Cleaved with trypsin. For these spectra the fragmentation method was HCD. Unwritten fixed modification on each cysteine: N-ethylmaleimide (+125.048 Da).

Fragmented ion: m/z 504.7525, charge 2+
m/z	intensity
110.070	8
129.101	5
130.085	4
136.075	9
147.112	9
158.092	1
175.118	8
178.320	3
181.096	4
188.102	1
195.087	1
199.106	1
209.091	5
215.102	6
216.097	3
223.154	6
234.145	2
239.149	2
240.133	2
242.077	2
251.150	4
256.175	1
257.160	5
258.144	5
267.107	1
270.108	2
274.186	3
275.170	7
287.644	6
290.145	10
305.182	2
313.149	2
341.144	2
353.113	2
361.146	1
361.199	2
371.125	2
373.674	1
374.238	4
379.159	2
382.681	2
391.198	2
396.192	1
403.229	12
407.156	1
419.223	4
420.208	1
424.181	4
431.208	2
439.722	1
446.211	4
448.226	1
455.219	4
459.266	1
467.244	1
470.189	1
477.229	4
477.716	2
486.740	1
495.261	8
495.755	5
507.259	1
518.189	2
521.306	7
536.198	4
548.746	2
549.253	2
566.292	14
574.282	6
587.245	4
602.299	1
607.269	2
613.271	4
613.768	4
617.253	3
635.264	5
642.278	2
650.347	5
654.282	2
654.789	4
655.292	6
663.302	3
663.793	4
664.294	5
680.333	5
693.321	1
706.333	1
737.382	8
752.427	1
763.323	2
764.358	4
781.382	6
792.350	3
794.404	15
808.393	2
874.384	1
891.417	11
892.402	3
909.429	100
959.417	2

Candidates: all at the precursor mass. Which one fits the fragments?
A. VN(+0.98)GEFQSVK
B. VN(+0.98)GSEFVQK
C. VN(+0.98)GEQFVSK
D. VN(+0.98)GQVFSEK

B

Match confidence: 0.99
Peak labels: y1-H2O 129.101; y1-NH3 130.085; y1 147.112; b2 215.102; y2-H2O 257.160; y2-NH3 258.144; y2 275.170; b4-H2O 341.144; y3 374.238; y8-H2O^2 446.211; y8^2 455.219; b5-H2O 470.189; y4 521.306; a6 607.269; b6-H2O 617.253; b6 635.264; y5 650.347; y6 737.382; y7 794.404; y8-H2O 891.417; y8-NH3 892.402; y8 909.429